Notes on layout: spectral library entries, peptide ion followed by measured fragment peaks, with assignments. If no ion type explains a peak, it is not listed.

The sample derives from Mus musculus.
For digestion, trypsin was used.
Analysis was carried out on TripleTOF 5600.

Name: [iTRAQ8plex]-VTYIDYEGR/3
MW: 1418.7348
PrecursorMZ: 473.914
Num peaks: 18
102.056 9 imm(E)
136.076 100 imm(Y)
158.093 19 y1-NH3
175.120 44 y1
215.114 12 y2-NH3
232.141 22 y2
305.213 26 cleaved tag
361.190 8 y3
404.278 38 b1
487.315 27 b2-H2O
505.320 11 b2
524.246 31 y4
639.275 40 y5
640.398 8 a3
650.383 7 b3-H2O
668.386 9 b3
752.367 8 y6
915.419 7 y7
How sure: high, 90%

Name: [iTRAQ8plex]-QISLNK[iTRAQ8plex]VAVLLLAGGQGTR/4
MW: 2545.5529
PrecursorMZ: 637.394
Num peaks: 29
158.090 7 y1-NH3
171.113 7 internal-VA
175.118 19 y1
305.211 30 cleaved tag
333.186 16 y3
433.272 79 b1
444.221 8 y4-NH3
518.262 11 y5
546.356 14 b2
558.274 10 y6-NH3
575.294 66 y6
615.367 22 b3-H2O
629.288 7 y7-NH3
633.378 16 b3
646.317 100 y7
696.438 26 b7++
717.450 9 internal-NK[iTRAQ8plex]VA
728.463 10 b4-H2O
746.463 15 b4
759.400 35 y8
838.027 16 b10++
860.514 14 b5
872.493 30 y9
1084.641 10 y11
1292.819 39 b6
1462.913 60 b8
1561.997 21 b9
1675.084 23 b10
1788.147 10 b11
How sure: very high, 99%

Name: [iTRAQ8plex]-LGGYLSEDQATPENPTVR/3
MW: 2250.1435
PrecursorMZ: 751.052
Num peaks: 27
136.074 11 imm(Y)
175.119 18 y1
217.082 10 internal-SE
227.104 8 internal-PE
244.093 8 internal-DQ
332.107 7 internal-SED
341.146 12 internal-PEN
390.299 7 a1
418.294 32 b1
455.260 8 y4-NH3
472.294 19 y4
475.314 10 b2
532.333 29 b3
569.297 8 y5-NH3
586.331 24 y5
667.407 20 a4
695.397 55 b4
715.368 9 y6
808.481 34 b5
812.422 100 y7
877.503 13 b6-H2O
895.511 9 b6
913.477 15 y8
984.514 13 y9
1024.559 9 b7
1139.593 14 b8
1267.651 7 b9
How sure: very high, 99%

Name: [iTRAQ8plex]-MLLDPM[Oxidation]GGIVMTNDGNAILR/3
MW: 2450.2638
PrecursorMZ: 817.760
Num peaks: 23
158.093 8 y1-NH3
175.119 24 y1
229.120 7 internal-LD
288.207 8 y2
302.119 8 internal-PM[Oxidation]G
401.288 5 y3
408.257 8 a1
436.249 36 b1
472.224 5 internal-PM[Oxidation]GGI
472.328 8 y4
521.335 7 a2
549.332 23 b2
643.395 38 y6
662.418 21 b3
758.423 12 y7
777.442 100 b4
872.471 16 y8
973.504 30 y9
1021.539 7 b6
1104.544 25 y10
1135.589 24 b8
1203.619 28 y11
1316.702 5 y12
How sure: very high, 99%